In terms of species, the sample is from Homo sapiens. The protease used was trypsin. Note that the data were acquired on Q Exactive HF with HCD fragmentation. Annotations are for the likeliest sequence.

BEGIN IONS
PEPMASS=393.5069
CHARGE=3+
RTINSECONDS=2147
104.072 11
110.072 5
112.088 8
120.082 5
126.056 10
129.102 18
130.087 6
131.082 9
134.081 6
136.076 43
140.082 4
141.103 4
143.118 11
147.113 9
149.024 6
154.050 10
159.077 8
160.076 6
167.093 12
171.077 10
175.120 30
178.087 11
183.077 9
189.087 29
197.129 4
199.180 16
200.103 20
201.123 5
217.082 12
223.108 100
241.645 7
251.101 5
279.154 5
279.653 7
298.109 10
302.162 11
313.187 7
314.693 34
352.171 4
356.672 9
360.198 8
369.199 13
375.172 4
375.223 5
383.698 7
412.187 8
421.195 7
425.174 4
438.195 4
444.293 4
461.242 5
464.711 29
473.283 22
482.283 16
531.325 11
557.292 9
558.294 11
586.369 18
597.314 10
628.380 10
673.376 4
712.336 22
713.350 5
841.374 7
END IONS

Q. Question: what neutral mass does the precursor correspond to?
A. 1177.499 Da, obtained as 3 × (m/z − 1.00728).

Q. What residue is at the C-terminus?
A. Arginine, R.

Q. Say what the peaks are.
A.
  175.120 y(1) +R
  369.199 y(2) +H(+57.02)
  482.283 y(3) +I
  241.645 y(3)++
  597.314 y(4) +D
  712.336 y(5) +D
  356.672 y(5)++
  841.374 y(6) +E
  421.195 y(6)++
  464.711 y(7)++ +S
  251.101 b(2) +SY
  352.171 y(2)-NH3
  412.187 y(6)-H2O++
  223.108 a(2)
  189.087 int(SE-CO)
  217.082 int(SE)
  110.072 H immonium
  112.088 R-NH3 immonium
  136.076 Y immonium

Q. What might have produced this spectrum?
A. SYSEDDIH(+57.02)R
Posterior probability: 90%

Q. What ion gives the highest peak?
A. m/z 223.108 = a(2); the first 2 residues (SY), charge 1+, minus CO.

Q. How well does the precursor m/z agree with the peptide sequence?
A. We calculate m/z 393.5073, so the error is -0.9 ppm.